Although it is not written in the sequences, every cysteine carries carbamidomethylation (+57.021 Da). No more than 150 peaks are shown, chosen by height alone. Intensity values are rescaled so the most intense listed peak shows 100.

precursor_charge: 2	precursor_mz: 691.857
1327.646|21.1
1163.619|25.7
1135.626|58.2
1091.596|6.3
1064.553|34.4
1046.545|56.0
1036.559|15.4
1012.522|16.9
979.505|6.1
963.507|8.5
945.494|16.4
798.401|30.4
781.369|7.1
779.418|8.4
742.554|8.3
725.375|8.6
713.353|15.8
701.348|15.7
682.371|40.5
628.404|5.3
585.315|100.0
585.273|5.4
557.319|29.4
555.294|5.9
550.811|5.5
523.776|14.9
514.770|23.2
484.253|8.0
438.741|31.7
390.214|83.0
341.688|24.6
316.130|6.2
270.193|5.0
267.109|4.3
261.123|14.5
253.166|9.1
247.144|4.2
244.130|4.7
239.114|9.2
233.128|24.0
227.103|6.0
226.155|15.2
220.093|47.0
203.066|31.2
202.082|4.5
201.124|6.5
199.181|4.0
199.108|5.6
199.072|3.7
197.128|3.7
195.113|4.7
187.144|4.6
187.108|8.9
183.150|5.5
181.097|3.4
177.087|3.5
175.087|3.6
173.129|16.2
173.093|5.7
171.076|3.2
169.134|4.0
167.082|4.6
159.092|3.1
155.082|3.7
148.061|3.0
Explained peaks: 220.093 y2 +SN, 701.348 y7, 798.401 y8 +P, 270.193 b2 +LR, 585.315 b4 +WE, 682.371 b5 +P, 779.418 b6 +P, 390.214 b6 2+, 438.741 b7 2+ +P, 963.507 b8 +S, 1064.553 b9 +T, 1163.619 b10 +V, 202.082 y2-H2O, 203.066 y2-NH3, 781.369 y8-NH3, 253.166 b2-NH3, 945.494 b8-H2O, 1046.545 b9-H2O, 523.776 b9-H2O 2+, 557.319 a4, 1036.559 a9, 1135.626 a10, 173.129 internal-TV-CO, 187.108 internal-VS, 195.113 internal-PP, 199.108 internal-EP-CO, 201.124 internal-TV, 227.103 internal-EP, 316.130 internal-WE, 159.092 immonium W
Best match: LRWEPPPSTVSN, probability 99%
Intensity explained: 71%
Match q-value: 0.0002
Observed mass: 1381.699 Da

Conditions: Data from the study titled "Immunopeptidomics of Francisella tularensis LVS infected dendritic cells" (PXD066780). Undigested sample; no protease applied. Mass spectrometer used: Q Exactive.